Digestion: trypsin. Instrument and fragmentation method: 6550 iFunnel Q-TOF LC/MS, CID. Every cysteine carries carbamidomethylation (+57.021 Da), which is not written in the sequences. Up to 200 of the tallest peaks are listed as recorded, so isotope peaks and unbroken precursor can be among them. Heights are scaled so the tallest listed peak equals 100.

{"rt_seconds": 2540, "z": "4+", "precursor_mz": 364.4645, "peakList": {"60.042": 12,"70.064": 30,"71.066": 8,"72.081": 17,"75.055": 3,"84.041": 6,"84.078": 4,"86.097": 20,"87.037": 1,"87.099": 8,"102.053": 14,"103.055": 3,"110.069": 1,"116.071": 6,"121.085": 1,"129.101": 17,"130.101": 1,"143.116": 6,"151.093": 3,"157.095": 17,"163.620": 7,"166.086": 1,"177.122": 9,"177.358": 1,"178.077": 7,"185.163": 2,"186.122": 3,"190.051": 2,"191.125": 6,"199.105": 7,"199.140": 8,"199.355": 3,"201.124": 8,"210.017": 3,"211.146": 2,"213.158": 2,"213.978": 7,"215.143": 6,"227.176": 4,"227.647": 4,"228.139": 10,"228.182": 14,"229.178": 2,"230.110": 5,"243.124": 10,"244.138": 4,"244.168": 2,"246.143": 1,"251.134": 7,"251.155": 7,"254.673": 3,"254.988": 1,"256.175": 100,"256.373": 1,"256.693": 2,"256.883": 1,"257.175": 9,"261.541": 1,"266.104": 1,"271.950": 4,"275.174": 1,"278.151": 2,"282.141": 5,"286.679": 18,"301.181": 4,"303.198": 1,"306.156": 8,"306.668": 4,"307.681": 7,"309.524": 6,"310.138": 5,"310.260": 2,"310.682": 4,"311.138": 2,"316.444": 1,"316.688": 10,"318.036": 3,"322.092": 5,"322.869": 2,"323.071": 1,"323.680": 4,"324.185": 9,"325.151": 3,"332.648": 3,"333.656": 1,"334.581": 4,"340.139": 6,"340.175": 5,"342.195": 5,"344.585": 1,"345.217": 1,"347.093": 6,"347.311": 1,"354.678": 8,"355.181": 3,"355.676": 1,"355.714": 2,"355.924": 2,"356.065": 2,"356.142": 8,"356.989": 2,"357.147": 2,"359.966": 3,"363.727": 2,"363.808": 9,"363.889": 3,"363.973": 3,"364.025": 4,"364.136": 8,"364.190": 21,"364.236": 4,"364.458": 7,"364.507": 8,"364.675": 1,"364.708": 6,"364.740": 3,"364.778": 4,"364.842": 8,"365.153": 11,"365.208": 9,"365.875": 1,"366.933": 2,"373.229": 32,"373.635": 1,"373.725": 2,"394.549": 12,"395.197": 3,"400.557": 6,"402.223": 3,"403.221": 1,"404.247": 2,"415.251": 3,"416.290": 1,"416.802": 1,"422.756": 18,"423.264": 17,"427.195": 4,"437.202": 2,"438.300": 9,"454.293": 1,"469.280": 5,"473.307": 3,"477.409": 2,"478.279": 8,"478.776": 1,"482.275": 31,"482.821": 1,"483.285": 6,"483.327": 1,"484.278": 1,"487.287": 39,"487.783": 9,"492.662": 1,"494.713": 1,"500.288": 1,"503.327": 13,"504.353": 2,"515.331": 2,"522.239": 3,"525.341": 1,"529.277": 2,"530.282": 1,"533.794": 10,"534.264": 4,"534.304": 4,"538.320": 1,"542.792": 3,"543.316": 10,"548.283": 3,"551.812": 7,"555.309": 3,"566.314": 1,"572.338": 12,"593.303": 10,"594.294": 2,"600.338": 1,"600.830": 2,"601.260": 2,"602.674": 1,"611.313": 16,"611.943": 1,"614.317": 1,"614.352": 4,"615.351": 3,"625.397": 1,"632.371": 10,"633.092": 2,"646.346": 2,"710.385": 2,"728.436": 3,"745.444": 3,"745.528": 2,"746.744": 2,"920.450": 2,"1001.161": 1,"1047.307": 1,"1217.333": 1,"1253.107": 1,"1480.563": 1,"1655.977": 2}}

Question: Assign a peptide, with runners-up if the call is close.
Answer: RVPEEVLESIRK
Reliability: secure, 99%

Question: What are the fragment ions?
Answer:
- 256.175: b2
- 487.287: y8++
- 373.229: y6++
- 482.275: b4
- 70.064: Imm-P
- 86.097: Imm-L/I
- 129.101: y1-H2O
- 72.081: Imm-V
- 611.313: b5
- 228.182: a2
- 102.053: Imm-E
- 503.327: y4
- 316.688: y5++
- 593.303: b5-H2O
- 632.371: y5
- 177.122: b3++
- 478.279: y8-H2O++
- 201.124: SI internal
- 356.142: PEE internal
- 306.156: b5++
- 307.681: y5-H2O++
- 551.812: y9++
- 400.557: y10+++
- 614.352: y5-H2O
- 103.055: Imm-E isotope
- 542.792: y9-H2O++
- 615.351: y5-H2O isotope
- 359.966: parent-H2O++++
- 728.436: y6-NH3
- 745.444: y6
- 710.385: b6
- 594.294: b5-NH3
- 213.158: VL internal
- 357.147: PEE internal isotope
- 646.346: b11-NH3++
- 185.163: VL-CO internal
- 600.338: y10++
- 416.290: y3

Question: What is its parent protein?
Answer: Isocitrate dehydrogenase [NAD] regulatory subunit 1 (L484_006591, W9S8T8, Morus notabilis), residues 79 to 90.

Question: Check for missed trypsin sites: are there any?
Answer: Yes; the enzyme missed 2, after R1 and R11.